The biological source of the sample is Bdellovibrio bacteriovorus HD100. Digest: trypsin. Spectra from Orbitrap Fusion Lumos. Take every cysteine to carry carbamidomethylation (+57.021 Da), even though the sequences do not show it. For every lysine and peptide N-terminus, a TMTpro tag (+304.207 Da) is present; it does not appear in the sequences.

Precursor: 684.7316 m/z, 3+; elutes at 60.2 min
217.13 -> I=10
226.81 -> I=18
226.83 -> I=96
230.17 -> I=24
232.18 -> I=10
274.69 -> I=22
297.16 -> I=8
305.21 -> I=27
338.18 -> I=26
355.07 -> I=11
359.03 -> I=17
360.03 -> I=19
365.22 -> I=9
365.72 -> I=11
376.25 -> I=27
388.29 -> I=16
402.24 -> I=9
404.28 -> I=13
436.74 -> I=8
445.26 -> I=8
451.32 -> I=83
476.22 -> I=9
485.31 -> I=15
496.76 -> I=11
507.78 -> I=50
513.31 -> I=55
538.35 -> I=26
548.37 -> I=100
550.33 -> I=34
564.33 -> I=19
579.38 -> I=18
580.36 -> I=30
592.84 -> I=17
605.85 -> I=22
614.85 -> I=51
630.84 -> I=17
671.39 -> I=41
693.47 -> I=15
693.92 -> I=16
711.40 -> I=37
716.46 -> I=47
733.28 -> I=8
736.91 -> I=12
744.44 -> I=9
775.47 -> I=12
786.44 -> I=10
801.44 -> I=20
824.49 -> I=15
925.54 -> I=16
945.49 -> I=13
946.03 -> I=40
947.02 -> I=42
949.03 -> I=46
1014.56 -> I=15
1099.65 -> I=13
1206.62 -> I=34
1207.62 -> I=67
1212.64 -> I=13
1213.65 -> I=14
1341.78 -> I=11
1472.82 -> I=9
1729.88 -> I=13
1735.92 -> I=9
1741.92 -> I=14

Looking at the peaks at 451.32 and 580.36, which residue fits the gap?
With a residue mass of 129.04, glutamate (E) matches the gap of 129.04.

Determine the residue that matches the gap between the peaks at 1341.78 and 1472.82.
The distance between the peaks is 131.04, which fits the residue mass of methionine (M), 131.04.

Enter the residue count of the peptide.
Residue count: 12.

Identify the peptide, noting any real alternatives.
VRENPNITLMEK
Conf.: 99%

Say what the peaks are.
305.21 = cleaved tag | 402.24 = b4 2+ | 404.28 = b1 | 451.32 = y1 | 507.78 = b6 2+ | 564.33 = b7 2+ | 580.36 = y2 | 605.85 = b8-H2O 2+ | 614.85 = b8 2+ | 671.39 = b9 2+ | 711.40 = y3 | 736.91 = b10 2+ | 786.44 = b4-NH3 | 801.44 = b11 2+ | 824.49 = y4 | 925.54 = y5 | 1014.56 = b6 | 1341.78 = b9 | 1472.82 = b10

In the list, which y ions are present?
y1, y2, y3, y4 and y5.

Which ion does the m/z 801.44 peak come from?
At m/z 801.44 the ion is b11 2+, which denotes the first 11 residues (VRENPNITLME), charge 2+.

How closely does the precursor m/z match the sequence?
m/z (calc) = 684.7304; error = +1.7 ppm.